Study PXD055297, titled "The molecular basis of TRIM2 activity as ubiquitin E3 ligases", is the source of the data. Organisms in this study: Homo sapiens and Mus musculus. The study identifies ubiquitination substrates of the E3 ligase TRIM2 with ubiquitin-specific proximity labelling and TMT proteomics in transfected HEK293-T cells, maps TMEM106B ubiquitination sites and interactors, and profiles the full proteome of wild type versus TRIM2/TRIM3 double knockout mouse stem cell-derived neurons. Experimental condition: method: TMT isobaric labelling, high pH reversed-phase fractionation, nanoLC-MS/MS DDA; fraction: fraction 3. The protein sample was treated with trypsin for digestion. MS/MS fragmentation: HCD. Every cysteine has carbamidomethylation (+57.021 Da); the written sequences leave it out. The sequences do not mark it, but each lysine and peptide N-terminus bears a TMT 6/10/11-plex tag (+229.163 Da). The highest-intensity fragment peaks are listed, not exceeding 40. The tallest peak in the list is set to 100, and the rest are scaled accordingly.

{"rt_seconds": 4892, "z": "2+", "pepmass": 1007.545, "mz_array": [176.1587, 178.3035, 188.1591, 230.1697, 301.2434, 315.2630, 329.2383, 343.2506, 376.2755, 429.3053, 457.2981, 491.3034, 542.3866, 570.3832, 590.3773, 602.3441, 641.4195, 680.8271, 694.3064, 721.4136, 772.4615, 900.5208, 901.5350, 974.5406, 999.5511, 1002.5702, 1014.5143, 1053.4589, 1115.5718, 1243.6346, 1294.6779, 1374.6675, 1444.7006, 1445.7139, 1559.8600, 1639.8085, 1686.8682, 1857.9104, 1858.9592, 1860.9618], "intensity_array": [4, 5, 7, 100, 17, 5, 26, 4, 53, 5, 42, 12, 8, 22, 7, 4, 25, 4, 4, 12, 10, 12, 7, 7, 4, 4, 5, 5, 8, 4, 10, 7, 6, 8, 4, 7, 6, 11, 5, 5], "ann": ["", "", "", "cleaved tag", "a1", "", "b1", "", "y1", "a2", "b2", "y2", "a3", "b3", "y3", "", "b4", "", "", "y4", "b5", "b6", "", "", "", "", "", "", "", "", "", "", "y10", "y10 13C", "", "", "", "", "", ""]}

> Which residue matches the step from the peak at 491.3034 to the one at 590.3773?
They sit 99.0739 apart, and that matches valine (V) (residue mass 99.0684).

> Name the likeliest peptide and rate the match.
VQLAMQTYEMVDK, 99%

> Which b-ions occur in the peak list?
b1, b2, b3, b4, b5 and b6.

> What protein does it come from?
Inhibitor of growth protein 4 (ING4, Q9UNL4, Homo sapiens), residues 83 to 95 (other genes whose proteins hold it: 3).

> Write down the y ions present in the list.
y1, y2, y3, y4 and y10.